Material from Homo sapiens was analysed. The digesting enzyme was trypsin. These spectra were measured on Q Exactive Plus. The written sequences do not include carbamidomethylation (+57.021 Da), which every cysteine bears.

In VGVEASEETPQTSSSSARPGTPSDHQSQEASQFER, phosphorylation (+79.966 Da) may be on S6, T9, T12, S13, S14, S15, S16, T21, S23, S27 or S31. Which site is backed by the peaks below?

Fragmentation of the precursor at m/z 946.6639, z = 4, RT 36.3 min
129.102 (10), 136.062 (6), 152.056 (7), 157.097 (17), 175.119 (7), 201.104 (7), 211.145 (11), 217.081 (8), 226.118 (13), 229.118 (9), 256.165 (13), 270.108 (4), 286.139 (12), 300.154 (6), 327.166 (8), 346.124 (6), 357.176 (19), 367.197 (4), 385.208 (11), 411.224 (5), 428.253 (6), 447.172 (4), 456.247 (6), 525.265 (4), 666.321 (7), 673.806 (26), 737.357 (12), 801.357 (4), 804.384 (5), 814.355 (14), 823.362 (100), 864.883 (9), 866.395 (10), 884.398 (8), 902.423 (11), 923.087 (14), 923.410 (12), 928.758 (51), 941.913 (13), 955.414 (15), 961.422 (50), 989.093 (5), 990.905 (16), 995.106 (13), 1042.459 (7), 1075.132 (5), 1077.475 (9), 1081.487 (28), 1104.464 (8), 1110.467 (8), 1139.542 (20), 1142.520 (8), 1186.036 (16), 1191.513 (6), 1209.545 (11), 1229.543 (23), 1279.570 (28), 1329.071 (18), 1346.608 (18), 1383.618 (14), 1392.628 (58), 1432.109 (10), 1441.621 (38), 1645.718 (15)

The modification lies on T21, hence VGVEASEETPQTSSSSARPGT[Phospho]PSDHQSQEASQFER. The ions y14(2+) at 823.362 and y14 at 1645.718 fit T21 and not S23. Supporting ion data: y17(2+) at 990.905 and y19(2+) at 1104.464. Fit: T21, not S16. Putting the modification on T21 matches y17(2+) at 990.905 and y19(2+) at 1104.464; putting it on S15 does not.

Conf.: 0.98
Peaks accounted for:
  175.12 y1
  226.12 y3(2+)
  666.32 y5
  737.36 y6
  866.40 y7
  1081.49 y9
  1209.55 y10
  1346.61 y11
  673.81 y11(2+)
  1645.72 y14
  823.36 y14(2+)
  990.91 y17(2+)
  1104.46 y19(2+)
  1191.51 y21(2+)
  1329.07 y24(2+)
  1441.62 y26(2+)
  961.42 y26(3+)
  995.11 y27(3+)
  157.10 b2
  256.17 b3
  385.21 b4
  456.25 b5
  801.36 b8
  814.36 y14-H2O(2+)
  864.88 y15-H3PO4(2+)
  941.91 y17-H3PO4(2+)
  1142.52 y21-H3PO4(2+)
  1186.04 y22-H3PO4(2+)
  1229.54 y23-H3PO4(2+)
  1392.63 y26-H3PO4(2+)
  367.20 b4-H2O
  525.27 b6-H2O
  884.40 b9-H2O
  129.10 a2
  428.25 a5
  217.08 int SE
  229.12 int VE
  286.14 int GVE
  300.15 int VEA
  327.17 int TPQ
  346.12 int SEE
  357.18 int GVEA
  447.17 int SEET